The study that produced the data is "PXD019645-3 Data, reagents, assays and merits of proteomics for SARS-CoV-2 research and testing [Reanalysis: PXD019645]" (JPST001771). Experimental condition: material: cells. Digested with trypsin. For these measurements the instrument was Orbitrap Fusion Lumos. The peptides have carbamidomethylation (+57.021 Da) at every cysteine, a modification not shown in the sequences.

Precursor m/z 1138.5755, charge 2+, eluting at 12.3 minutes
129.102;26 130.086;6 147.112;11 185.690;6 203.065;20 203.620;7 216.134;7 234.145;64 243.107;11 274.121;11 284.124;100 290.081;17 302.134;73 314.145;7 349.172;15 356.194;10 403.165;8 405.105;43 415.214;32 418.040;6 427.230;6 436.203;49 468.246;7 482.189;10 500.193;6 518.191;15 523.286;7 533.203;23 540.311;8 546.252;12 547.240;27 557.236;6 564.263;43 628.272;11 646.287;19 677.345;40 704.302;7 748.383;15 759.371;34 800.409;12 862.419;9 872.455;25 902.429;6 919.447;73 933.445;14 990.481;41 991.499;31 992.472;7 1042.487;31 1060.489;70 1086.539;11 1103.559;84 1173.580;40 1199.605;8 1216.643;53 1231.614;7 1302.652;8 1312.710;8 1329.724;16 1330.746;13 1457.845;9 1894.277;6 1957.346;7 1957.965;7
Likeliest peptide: DSVICEDKLILAGNALQSDSK
Match probability: 0.99
Mods: only the fixed ones; Formula: C95H162N26O36S; Calculated mass: 2275.1366 Da; Mass error: -0.1 ppm; Explained intensity: 83%; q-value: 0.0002; Order not shown by the fragments: D1-S2, C5-E6
What each peak is:
129.102	y1-H2O
130.086	y1-NH3
147.112	y1
203.065	b2
216.134	y2-H2O
234.145	y2
243.107	internal AGN
274.121	internal IC
284.124	b3-H2O
290.081	internal CE
302.134	b3
314.145	internal AGNA
349.172	y3
356.194	internal LAGN
403.165	internal ICE
405.105	internal CED
415.214	b4
427.230	internal NALQ
436.203	y4
518.191	internal ICED
533.203	internal CEDK
546.252	y5-H2O
547.240	y5-NH3
557.236	b5-H2O
564.263	y5
677.345	y6
704.302	b6
748.383	y7
800.409	b15²⁺
862.419	y8
902.429	y9-NH3
919.447	y9
990.481	y10
1042.487	b9-H2O
1060.489	b9
1086.539	y11-NH3
1103.559	y11
1173.580	b10
1199.605	y12-NH3
1216.643	y12
1312.710	y13-NH3
1329.724	y13
1457.845	y14
1957.965	y18-NH3